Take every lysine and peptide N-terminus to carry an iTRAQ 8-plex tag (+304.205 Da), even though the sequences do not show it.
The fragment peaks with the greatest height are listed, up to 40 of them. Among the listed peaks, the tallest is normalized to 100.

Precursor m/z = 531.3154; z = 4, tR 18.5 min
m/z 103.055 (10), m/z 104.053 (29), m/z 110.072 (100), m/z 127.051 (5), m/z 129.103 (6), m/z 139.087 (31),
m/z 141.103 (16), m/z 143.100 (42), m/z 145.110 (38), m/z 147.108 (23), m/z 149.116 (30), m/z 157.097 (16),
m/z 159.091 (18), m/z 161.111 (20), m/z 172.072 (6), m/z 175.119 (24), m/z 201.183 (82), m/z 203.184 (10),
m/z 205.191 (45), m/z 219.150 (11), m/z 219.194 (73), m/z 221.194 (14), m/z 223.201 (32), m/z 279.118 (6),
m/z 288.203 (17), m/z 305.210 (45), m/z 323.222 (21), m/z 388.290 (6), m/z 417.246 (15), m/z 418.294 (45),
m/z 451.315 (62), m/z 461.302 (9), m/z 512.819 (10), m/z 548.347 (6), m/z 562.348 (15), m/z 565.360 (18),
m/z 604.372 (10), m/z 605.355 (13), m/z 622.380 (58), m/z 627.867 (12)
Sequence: TKEGVMFVGNK
Certainty: 99%
Other candidates: none
Modifications: only the fixed ones; Precursor neutral mass: 2121.232 Da
Explained peaks: imm(M) (104.053), whole tag (305.210), y(1) (451.315), b(4)²⁺ (512.819), b(5)²⁺ (562.348), y(2) (565.360), y(3)-H2O (604.372), y(3)-NH3 (605.355), y(3) (622.380), b(6)²⁺ (627.867)

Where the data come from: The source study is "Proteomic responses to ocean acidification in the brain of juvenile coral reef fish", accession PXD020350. Species sampled: Acanthochromis polyacanthus. The sample: material: whole brain; time: juvenile, 5 weeks old; extract: protein, tryptic peptides, SCX fractionated; mixed channels: control and elevated CO2 (short-term, long-term, inter-generational) for sensitive and tolerant parental phenotypes. The protein sample was treated with trypsin for digestion. Instrument used: Q Exactive HF.